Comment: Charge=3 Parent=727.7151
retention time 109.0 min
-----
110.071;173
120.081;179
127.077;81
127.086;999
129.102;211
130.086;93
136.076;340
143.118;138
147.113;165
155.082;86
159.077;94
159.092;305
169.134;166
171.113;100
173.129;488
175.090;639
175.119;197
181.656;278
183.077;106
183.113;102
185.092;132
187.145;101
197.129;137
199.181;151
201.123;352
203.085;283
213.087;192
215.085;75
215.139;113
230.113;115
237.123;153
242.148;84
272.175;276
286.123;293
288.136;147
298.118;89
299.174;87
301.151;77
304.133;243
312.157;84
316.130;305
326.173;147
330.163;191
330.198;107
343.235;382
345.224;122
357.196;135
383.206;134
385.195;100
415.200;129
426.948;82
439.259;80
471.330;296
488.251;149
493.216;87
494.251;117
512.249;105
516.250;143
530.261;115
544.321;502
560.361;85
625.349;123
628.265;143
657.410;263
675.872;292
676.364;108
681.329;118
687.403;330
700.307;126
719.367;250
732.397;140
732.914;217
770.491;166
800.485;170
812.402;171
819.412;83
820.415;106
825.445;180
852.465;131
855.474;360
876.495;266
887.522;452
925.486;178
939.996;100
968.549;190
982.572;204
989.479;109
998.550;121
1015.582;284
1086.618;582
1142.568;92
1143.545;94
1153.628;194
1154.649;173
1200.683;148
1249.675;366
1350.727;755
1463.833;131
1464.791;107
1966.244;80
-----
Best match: AMTVEWITYAQSLTDKPVK, probability 0.99
Modified residues: none
Molecular formula: C99H157N23O30S
Share of listed intensity explained: 39%
From protein: 5-methyltetrahydropteroyltriglutamate--homocysteine methyltransferase (metE, P9WK07)
Residues: 537-555
Species: Mycobacterium tuberculosis
Neutral mass: 2180.123 Da
Order not shown by the fragments: A1-M2, V4-E5, T14-D15, P17-V18
Assignments:
147.113  y1
343.235  y3
471.330  y4
687.403  y6
800.485  y7
887.522  y8
1015.582  y9
1086.618  y10
1249.675  y11
625.349  y11²⁺
1350.727  y12
675.872  y12²⁺
1463.833  y13
825.445  y14²⁺
203.085  b2
304.133  b3
129.102  y1-H2O
130.086  y1-NH3
998.550  y9-NH3
286.123  b3-H2O
385.195  b4-H2O
700.307  b6-H2O
175.090  a2
415.200  int VEW
516.250  int TVEW
530.261  int EWIT
136.076  imm Y
159.092  imm W
Probably co-isolated: LLQELHAAPLNPDLLGAAVAR [z=3] - y1 175.119, y3 345.224, y6 544.321, y7 657.410, y8 770.491, b8 876.495, y10 982.572, b11 1200.683

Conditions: The sample is from Mycobacterium tuberculosis H37Rv. Proteins were proteolysed with trypsin. Acquisition was done on Orbitrap Eclipse.